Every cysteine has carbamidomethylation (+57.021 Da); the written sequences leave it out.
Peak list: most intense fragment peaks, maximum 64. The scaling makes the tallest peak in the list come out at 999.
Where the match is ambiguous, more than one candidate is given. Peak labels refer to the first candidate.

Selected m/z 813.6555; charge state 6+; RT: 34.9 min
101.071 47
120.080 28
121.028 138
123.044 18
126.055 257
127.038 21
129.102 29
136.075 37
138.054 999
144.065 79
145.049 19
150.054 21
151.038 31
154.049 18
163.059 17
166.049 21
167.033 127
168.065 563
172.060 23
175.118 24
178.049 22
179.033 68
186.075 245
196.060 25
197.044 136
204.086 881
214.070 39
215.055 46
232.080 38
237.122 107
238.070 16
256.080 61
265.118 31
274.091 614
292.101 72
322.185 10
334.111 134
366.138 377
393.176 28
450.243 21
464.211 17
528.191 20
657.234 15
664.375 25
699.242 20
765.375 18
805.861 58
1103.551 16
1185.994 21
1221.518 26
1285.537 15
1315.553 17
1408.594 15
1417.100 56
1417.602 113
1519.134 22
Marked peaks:
101.071 → immonium Q
120.080 → immonium F
136.075 → immonium Y
138.054 → HexNAc fragment oxonium
144.065 → HexNAc fragment oxonium
168.065 → HexNAc-2H2O oxonium
175.118 → y1+
186.075 → HexNAc-H2O oxonium
204.086 → HexNAc oxonium
237.122 → a2+
265.118 → b2+
274.091 → NeuAc-H2O oxonium
292.101 → NeuAc oxonium
322.185 → y2+
366.138 → HexHexNAc oxonium
393.176 → b3+
450.243 → y3+
464.211 → b4+
528.191 → Hex2HexNAc oxonium
657.234 → HexHexNAcNeuAc oxonium
664.375 → y5+
1315.553 → Y0++
1417.100 → Y1++
1417.602 → Y1++ M+1
Best hit: TYQASYFYCDAN[Glycan:HexNAc5Hex4NeuAc2]HTEDTIQFR picked at isotope +1
Probability correct: 90%
PTMs: an N-glycan of composition HexNAc5Hex4NeuAc2 on N12 | Theoretical neutral mass: 4874.9170 Da | Share of listed intensity explained: 74% | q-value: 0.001 | Source protein: Lipocalin/cytosolic fatty-acid binding domain-containing protein (LOC100050100, A0A9L0RPN5) | Position in protein: 61-81 | Precursor neutral mass: 4875.889 Da (M+1 peak)

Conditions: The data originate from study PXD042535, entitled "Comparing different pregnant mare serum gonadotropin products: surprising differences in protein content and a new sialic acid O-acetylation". This one is from Equus caballus. Protease: trypsin. Spectra from Q Exactive.